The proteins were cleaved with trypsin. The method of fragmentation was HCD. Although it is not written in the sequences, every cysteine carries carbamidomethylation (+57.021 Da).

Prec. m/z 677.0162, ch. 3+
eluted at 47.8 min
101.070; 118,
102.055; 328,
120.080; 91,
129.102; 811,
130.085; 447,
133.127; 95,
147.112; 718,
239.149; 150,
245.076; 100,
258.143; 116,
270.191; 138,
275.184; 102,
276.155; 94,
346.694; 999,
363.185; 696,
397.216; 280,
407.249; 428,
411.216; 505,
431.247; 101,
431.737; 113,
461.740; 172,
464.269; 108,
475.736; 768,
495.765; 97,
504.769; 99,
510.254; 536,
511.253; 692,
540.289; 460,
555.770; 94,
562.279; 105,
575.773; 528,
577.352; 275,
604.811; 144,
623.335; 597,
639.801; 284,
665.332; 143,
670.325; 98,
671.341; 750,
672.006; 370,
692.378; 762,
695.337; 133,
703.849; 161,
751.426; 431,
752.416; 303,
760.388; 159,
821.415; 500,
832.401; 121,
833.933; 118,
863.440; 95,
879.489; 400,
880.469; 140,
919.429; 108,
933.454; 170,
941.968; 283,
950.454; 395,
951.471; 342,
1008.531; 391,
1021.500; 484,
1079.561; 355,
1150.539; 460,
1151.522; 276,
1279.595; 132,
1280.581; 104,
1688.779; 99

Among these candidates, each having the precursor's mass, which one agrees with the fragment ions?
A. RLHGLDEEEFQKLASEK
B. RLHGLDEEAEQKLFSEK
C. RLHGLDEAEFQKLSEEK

B, namely RLHGLDEEAEQKLFSEK. Counting the matched b and y ions gives 18 for A, 31 for B and 16 for C.

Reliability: near certain, 99%
Assigned peaks:
| m/z | ion |
|---|---|
| 147.112 | y1 +K |
| 276.155 | y2 +E |
| 363.185 | y3 +S |
| 510.254 | y4 +F |
| 623.335 | y5 +L |
| 751.426 | y6 +K |
| 879.489 | y7 +Q |
| 1008.531 | y8 +E |
| 504.769 | y8^2 |
| 1079.561 | y9 +A |
| 540.289 | y9^2 |
| 604.811 | y10^2 +E |
| 270.191 | b2 +RL |
| 407.249 | b3 +H |
| 464.269 | b4 +G |
| 577.352 | b5 +L |
| 692.378 | b6 +D |
| 346.694 | b6^2 |
| 821.415 | b7 +E |
| 411.216 | b7^2 |
| 950.454 | b8 +E |
| 475.736 | b8^2 |
| 1021.500 | b9 +A |
| 511.253 | b9^2 |
| 1150.539 | b10 +E |
| 575.773 | b10^2 |
| 639.801 | b11^2 +Q |
| 703.849 | b12^2 +K |
| 760.388 | b13^2 +L |
| 833.933 | b14^2 +F |
| 941.968 | b16^2 +SE |
| 129.102 | y1-H2O |
| 130.085 | y1-NH3 |
| 258.143 | y2-H2O |
| 431.247 | y7-H2O^2 |
| 431.737 | y7-NH3^2 |
| 495.765 | y8-H2O^2 |
| 695.337 | b12-NH3^2 |
| 671.341 | parent-NH3^3 |
| 245.076 | internal DE |
| 101.070 | imm. Q |
| 102.055 | imm. E |
| 120.080 | imm. F |